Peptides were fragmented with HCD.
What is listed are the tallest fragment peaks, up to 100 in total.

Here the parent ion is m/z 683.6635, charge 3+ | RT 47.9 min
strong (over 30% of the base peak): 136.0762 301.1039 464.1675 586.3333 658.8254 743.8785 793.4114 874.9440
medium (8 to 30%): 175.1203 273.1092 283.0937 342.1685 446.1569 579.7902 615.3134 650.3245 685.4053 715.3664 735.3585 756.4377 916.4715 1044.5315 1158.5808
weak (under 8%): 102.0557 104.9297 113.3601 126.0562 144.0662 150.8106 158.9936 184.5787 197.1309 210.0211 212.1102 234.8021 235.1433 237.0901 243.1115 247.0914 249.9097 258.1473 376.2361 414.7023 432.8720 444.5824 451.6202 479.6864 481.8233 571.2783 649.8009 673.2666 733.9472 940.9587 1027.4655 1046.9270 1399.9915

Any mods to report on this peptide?
Yes, the following: acetylation on the N-terminus and carbamidomethylation on C11.

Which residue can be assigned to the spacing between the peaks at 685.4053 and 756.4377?
The spacing comes out at 71.0324. That corresponds to alanine (A), residue mass 71.0371.

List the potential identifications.
[Acetyl]-EEYVGLSANQC[Carbamidomethyl]AVPAKDR 0.99

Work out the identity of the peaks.
175.1203 (y1), 586.3333 (y5), 685.4053 (y6), 756.4377 (y7), 916.4715 (y8), 1044.5315 (y9), 1158.5808 (y10), 579.7902 (y10(2+)), 615.3134 (y11(2+)), 658.8254 (y12(2+)), 715.3664 (y13(2+)), 743.8785 (y14(2+)), 793.4114 (y15(2+)), 874.9440 (y16(2+)), 301.1039 (b2), 464.1675 (b3), 571.2783 (y10-NH3(2+)), 735.3585 (y14-NH3(2+)), 283.0937 (b2-H2O), 446.1569 (b3-H2O), 144.0662 (a1), 273.1092 (a2), 197.1309 (internal-VP), 243.1115 (internal-NQ), 258.1473 (internal-GLS), 102.0557 (E immonium), 136.0762 (Y immonium)

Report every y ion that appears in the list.
y1, y5, y6, y7, y8, y9, y10, y11, y12, y13, y14, y15 and y16.